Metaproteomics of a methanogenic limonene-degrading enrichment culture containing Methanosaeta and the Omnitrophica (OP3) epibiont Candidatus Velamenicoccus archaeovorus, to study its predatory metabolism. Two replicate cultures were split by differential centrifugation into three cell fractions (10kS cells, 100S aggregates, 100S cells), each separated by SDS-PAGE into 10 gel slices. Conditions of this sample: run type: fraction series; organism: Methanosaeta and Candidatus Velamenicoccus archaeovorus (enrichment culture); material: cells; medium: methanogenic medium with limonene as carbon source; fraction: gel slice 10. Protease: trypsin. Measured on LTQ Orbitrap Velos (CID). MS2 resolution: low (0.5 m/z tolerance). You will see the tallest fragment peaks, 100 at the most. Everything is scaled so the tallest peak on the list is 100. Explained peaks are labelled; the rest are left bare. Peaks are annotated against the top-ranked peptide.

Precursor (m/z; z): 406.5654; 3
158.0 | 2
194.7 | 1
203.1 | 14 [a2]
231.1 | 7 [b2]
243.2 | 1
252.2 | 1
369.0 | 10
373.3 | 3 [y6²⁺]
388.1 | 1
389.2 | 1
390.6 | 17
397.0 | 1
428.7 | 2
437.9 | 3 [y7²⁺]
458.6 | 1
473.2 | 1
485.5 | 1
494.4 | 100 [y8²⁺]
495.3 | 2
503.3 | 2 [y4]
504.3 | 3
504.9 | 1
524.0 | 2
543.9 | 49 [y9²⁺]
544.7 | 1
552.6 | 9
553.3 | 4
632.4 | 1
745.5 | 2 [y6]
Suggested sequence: MVLEIEDIKK - very high
Mods: none
Theoretical neutral mass: 1216.6737 Da
Bond coverage: 5 of 9
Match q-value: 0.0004
Precursor neutral mass: 1216.674 Da